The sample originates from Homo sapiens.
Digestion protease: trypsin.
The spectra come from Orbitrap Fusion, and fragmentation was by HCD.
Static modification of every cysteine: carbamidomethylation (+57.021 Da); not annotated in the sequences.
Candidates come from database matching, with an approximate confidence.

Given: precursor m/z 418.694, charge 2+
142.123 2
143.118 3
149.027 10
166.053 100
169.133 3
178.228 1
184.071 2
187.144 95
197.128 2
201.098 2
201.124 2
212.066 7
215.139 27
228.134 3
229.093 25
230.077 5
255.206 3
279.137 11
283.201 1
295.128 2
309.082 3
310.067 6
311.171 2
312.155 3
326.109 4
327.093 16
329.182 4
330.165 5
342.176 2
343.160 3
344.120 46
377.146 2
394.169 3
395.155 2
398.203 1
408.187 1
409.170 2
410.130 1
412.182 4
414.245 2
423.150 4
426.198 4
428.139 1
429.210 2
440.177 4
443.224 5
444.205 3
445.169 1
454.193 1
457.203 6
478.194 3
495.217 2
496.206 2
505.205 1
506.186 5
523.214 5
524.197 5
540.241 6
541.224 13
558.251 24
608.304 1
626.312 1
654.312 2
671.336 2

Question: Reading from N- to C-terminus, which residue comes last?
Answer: M (methionine).

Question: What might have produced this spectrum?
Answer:
* TLNNDIM[Oxidation] | 0.98

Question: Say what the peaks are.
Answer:
y1	166.053
a2	187.144
b2-H2O	197.128
int NN-CO	201.098
b2	215.139
int LN	228.134
int NN	229.093
int ND	230.077
y2	279.137
b3-H2O	311.171
b3-NH3	312.155
b3	329.182
y3-CH4SO	330.165
int LNN	342.176
int NDI	343.160
int NND	344.120
b4-NH3	426.198
b4	443.224
int LNND	457.203
b5-H2O	540.241
b5-NH3	541.224
b5	558.251
b6-NH3	654.312
b6	671.336

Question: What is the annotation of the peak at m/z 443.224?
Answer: The m/z 443.224 peak is b4, meaning the first 4 residues (TLNN), charge 1+.

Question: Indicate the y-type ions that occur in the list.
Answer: y1 and y2.

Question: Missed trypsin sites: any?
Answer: The peptide contains none.

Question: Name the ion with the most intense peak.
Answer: You are looking at y1 at m/z 166.053, which corresponds to the last residue (M), charge 1+.